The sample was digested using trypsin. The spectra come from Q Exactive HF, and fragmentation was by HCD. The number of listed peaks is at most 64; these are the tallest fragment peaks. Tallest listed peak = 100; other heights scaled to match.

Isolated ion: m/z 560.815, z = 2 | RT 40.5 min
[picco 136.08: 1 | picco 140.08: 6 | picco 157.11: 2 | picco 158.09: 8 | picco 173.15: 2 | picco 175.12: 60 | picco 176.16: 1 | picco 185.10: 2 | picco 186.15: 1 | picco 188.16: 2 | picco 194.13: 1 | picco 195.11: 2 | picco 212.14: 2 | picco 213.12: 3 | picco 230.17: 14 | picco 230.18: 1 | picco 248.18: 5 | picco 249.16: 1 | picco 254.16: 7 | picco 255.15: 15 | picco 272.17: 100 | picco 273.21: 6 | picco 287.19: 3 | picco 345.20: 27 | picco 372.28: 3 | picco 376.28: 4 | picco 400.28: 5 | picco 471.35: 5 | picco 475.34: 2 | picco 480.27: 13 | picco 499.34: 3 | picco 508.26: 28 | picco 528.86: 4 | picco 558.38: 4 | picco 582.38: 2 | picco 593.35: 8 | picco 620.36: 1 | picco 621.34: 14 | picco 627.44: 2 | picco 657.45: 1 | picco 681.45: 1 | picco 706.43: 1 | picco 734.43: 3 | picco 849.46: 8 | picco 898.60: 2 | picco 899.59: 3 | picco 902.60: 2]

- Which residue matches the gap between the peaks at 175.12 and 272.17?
  Observed 97.05, residue mass 97.05, matched to proline (P).

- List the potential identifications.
  [TMT6plex]-DYIIDPR
Confidence in the match: 0.99

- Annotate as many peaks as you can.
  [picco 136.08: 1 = Imm-Y | picco 140.08: 6 = ? | picco 157.11: 2 = y1-H2O | picco 158.09: 8 = y1-NH3 | picco 173.15: 2 = ? | picco 175.12: 60 = y1 | picco 176.16: 1 = ? | picco 185.10: 2 = ? | picco 186.15: 1 = ? | picco 188.16: 2 = ? | picco 194.13: 1 = ? | picco 195.11: 2 = ? | picco 212.14: 2 = ? | picco 213.12: 3 = ? | picco 230.17: 14 = intact tag | picco 230.18: 1 = ? | picco 248.18: 5 = ? | picco 249.16: 1 = ? | picco 254.16: 7 = y2-H2O | picco 255.15: 15 = y2-NH3 | picco 272.17: 100 = y2 | picco 273.21: 6 = ? | picco 287.19: 3 = ? | picco 345.20: 27 = b1 | picco 372.28: 3 = ? | picco 376.28: 4 = ? | picco 400.28: 5 = ? | picco 471.35: 5 = ? | picco 475.34: 2 = ? | picco 480.27: 13 = a2 | picco 499.34: 3 = ? | picco 508.26: 28 = b2 | picco 528.86: 4 = ? | picco 558.38: 4 = ? | picco 582.38: 2 = ? | picco 593.35: 8 = a3 | picco 620.36: 1 = ? | picco 621.34: 14 = b3 | picco 627.44: 2 = ? | picco 657.45: 1 = ? | picco 681.45: 1 = ? | picco 706.43: 1 = a4 | picco 734.43: 3 = b4 | picco 849.46: 8 = b5 | picco 898.60: 2 = ? | picco 899.59: 3 = ? | picco 902.60: 2 = ?]

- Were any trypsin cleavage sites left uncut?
  Zero.

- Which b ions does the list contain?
  b1, b2, b3, b4 and b5.

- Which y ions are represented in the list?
  y1 and y2.

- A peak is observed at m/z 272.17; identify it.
  Peak at m/z 272.17, assigned y2: the last 2 residues (PR), charge 1+.